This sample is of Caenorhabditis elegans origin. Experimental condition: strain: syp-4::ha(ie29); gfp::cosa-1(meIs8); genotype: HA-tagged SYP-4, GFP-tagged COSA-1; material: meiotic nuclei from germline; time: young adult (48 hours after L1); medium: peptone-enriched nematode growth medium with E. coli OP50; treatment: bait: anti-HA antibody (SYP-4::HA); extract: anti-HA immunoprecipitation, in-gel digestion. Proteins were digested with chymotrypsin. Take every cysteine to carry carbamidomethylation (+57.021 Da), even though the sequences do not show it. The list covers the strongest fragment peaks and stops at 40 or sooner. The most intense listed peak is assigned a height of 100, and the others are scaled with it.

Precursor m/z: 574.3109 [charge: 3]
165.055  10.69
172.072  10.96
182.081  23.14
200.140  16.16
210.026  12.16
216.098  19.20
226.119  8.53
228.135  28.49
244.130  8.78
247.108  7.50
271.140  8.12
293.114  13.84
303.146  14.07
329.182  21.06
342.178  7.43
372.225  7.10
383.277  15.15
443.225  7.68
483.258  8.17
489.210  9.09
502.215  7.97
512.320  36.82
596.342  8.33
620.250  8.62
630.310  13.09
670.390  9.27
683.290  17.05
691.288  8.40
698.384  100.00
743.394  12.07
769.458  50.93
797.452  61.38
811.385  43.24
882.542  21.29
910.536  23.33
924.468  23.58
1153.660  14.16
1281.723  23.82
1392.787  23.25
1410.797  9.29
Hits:
* RLIEEGVIKDKEEY (confidence 99%)
PTMs: none | Mass error: +3.8 ppm | Bonds covered: 9 of 13 | Source protein: Protein LTV1 homolog (T23D8.3, O02327) | Position in protein: 258-271 | Species: Caenorhabditis elegans | Measured neutral mass: 1719.911 Da | Order not shown by the fragments: R1-I3, E5-G6, K11-E12
Fragment ions: 182.081 -> y1 | 244.130 -> internal KD | 293.114 -> y2-H2O | 372.225 -> internal KDK | 383.277 -> b3 | 502.215 -> internal DKEE | 512.320 -> b4 | 670.390 -> a6 | 683.290 -> y5 | 698.384 -> b6 | 769.458 -> a7 | 797.452 -> b7 | 811.385 -> y6 | 882.542 -> a8 | 910.536 -> b8 | 924.468 -> y7 | 1153.660 -> b10 | 1392.787 -> b12-H2O | 1410.797 -> b12